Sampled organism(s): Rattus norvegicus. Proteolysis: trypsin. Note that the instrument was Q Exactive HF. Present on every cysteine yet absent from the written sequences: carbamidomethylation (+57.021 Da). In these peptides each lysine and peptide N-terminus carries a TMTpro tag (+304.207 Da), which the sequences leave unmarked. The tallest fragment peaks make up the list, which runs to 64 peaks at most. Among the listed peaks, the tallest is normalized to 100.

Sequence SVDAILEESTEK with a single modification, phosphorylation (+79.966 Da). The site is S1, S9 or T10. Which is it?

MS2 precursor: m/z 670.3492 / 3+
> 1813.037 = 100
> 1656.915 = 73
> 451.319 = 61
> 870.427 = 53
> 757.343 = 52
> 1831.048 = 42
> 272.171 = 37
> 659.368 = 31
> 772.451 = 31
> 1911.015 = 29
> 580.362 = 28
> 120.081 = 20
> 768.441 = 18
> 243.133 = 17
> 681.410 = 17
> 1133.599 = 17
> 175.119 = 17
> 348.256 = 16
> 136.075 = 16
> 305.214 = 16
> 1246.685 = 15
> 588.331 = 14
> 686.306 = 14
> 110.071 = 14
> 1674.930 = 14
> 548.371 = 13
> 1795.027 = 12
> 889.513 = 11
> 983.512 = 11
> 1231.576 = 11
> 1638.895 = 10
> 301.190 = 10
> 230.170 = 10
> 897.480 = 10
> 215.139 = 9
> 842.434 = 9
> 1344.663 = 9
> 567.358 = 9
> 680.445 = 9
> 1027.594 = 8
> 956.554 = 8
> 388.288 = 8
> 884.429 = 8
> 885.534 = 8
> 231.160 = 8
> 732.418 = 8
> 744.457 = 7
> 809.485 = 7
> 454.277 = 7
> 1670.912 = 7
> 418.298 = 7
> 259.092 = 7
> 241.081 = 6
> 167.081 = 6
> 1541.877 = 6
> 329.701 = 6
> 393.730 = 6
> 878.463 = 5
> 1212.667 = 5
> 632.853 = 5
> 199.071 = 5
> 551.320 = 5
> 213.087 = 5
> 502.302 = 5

b(4)+ at 757.343, y(4)+ at 768.441 and b(5)+ at 870.427: consistent with S1, not with S9. Putting the modification on S1 matches b(4)+ at 757.343, y(4)+ at 768.441 and b(5)+ at 870.427; putting it on T10 does not. Modified at S1: S(ph)VDAILEESTEK.

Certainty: 0.99
What each peak is:
| m/z | ion |
|---|---|
| 305.21 | cleaved tag |
| 451.32 | y(1)+ |
| 580.36 | y(2)+ |
| 588.33 | b(3)-H3PO4+ |
| 659.37 | b(4)-H3PO4+ |
| 681.41 | y(3)+ |
| 686.31 | b(3)+ |
| 757.34 | b(4)+ |
| 768.44 | y(4)+ |
| 772.45 | b(5)-H3PO4+ |
| 842.43 | a(5)+ |
| 870.43 | b(5)+ |
| 885.53 | b(6)-H3PO4+ |
| 897.48 | y(5)+ |
| 983.51 | b(6)+ |